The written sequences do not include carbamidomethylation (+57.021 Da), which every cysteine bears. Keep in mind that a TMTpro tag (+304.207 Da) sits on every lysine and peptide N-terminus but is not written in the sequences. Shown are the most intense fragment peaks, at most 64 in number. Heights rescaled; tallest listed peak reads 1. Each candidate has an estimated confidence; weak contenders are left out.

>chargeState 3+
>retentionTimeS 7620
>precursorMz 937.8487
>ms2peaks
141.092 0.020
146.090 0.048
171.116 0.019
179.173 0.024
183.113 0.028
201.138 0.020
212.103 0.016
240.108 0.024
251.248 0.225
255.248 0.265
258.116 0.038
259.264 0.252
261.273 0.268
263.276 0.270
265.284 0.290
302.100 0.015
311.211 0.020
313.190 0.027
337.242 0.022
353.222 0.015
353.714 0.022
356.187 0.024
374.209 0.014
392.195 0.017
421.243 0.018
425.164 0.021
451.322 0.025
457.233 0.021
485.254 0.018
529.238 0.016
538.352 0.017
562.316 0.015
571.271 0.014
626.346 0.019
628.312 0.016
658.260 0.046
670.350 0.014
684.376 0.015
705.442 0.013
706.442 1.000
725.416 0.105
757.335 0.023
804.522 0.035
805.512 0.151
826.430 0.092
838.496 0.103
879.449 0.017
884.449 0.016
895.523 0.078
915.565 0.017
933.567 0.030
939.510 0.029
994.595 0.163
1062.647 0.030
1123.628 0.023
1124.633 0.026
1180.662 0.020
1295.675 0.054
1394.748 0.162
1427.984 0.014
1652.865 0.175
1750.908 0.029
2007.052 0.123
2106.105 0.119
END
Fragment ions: 451.322 (y1), 538.352 (y2), 706.442 (y4), 805.512 (y5), 933.567 (y6), 626.346 (b3), 725.416 (b4), 838.496 (b5), 895.523 (b6), 994.595 (b7), 1123.628 (b8), 1180.662 (b9), 1295.675 (b10), 1394.748 (b11), 1750.908 (b14), 2007.052 (b16), 2106.105 (b17), 915.565 (y6-18), 302.100 (int EGD), 1124.633 (b8 13C)
Interpretation: GYTVLGVEGDVQEVQQVPASK (99%)
Modifications: only the fixed ones
Elemental formula: C112[13C]14H205N27[15N]4O40
Theoretical neutral mass: 2810.5311 Da
Error: -2.4 ppm
Cleavages seen: 15 of 20
Measured neutral mass: 2810.524 Da
Order not fixed by the main ion series: G1-T3, Q12-V14, P18-A19

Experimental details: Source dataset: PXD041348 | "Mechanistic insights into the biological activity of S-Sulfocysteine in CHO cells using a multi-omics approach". The sample was obtained from Cricetulus griseus. Sample conditions: run type: fraction series; strain: CHO-K1 GS; material: cells; extract: tryptic peptides, high pH reversed-phase fraction; fraction: fraction 2. Peptides were generated by digestion with trypsin. Which instrument? timsTOF Pro.